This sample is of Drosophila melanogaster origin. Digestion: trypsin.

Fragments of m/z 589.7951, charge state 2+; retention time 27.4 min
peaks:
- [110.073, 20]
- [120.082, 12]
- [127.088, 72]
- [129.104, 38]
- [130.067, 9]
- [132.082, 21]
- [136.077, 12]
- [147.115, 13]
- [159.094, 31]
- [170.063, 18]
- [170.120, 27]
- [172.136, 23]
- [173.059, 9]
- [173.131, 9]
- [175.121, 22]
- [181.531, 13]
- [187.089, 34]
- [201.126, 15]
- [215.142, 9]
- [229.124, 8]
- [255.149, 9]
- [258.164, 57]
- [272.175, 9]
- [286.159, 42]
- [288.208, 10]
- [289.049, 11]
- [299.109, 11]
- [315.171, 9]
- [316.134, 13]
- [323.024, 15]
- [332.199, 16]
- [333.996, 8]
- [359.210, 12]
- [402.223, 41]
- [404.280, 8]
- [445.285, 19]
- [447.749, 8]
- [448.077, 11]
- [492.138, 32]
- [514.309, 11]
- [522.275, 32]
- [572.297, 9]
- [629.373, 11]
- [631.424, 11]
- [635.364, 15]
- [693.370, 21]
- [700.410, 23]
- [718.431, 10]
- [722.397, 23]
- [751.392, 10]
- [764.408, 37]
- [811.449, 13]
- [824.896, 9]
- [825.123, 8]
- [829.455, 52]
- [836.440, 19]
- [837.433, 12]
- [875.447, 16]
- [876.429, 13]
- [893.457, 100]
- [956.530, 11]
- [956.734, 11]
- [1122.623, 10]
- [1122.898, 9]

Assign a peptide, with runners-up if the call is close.
1. VWEATM(ox)LNAK	99%

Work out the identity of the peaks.
y1-H2O: 129.10
y1: 147.12
Imm-W: 159.09
y2-NH3: 201.13
a2: 258.16
b2: 286.16
y3-NH3: 315.17
y3: 332.20
y4: 445.29
y6-CH4SO: 629.37
y6: 693.37
y7-CH4SO: 700.41
y7: 764.41
y8-CH4SO: 829.46
y8-H2O: 875.45
y8-NH3: 876.43
y8: 893.46

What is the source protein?
Pinin, isoform B (Pnn, A8JQW3), residues 211 to 220.

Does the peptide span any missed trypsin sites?
Missed sites: 0.

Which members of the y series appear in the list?
y1, y3, y4, y6, y7 and y8.